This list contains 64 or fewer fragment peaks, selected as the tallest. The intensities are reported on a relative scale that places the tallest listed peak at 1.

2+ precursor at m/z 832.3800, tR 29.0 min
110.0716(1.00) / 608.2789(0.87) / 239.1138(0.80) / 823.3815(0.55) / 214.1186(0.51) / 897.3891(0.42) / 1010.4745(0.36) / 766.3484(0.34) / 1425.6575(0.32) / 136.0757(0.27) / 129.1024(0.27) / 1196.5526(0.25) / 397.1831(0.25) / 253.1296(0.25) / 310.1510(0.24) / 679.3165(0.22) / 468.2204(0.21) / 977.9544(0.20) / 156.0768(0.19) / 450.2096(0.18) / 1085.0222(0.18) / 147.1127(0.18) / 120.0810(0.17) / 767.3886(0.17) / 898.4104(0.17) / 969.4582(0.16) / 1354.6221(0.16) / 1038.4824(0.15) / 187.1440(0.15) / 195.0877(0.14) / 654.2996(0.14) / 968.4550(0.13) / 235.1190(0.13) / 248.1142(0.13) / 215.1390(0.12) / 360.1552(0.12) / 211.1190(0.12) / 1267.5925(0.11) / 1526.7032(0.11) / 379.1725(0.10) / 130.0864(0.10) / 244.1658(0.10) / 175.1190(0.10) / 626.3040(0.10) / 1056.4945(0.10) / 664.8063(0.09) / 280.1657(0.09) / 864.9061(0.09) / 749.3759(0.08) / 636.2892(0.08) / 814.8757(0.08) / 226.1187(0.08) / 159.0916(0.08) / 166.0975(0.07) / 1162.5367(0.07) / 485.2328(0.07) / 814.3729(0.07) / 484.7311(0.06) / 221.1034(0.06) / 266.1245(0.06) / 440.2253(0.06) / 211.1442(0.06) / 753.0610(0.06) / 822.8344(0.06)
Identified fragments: 110.0716 imm H, 608.2789 y(6), 239.1138 b(2), 823.3815 p-18^2, 897.3891 y(9), 1010.4745 y(10), 766.3484 y(8), 1425.6575 y(14), 1196.5526 y(11), 397.1831 b(4), 253.1296 y(2), 310.1510 b(3), 679.3165 y(7), 468.2204 b(5), 156.0768 y(1), 450.2096 b(5)-18, 767.3886 b(7), 1354.6221 b(13), 1038.4824 b(10)-18, 654.2996 b(6), 235.1190 y(2)-18, 211.1190 a(2), 1267.5925 b(12), 1526.7032 y(15), 379.1725 b(4)-18, 626.3040 a(6), 1056.4945 b(10), 749.3759 b(7)-18, 636.2892 b(6)-18, 159.0916 imm W, 221.1034 b(2)-18, 440.2253 a(5)
Top hit: HTASAWLMSAPNSGPH
Estimated probability: 0.90
Mods: none | Chemical formula: C72H106N22O22S | Calculated monoisotopic mass: 1662.7573 Da | Precursor error: -7.1 ppm | Matched intensity: 66% | Bonds covered: 14 of 15 | Protein's organism: Homo sapiens | Order not shown by the fragments: P11-N12

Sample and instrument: The sample analysed here came from Homo sapiens. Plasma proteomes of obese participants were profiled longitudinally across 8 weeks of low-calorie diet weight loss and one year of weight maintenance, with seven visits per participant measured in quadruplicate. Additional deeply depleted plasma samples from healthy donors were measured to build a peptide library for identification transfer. Conditions of this sample: material: blood plasma. Fragment ions were generated by HCD.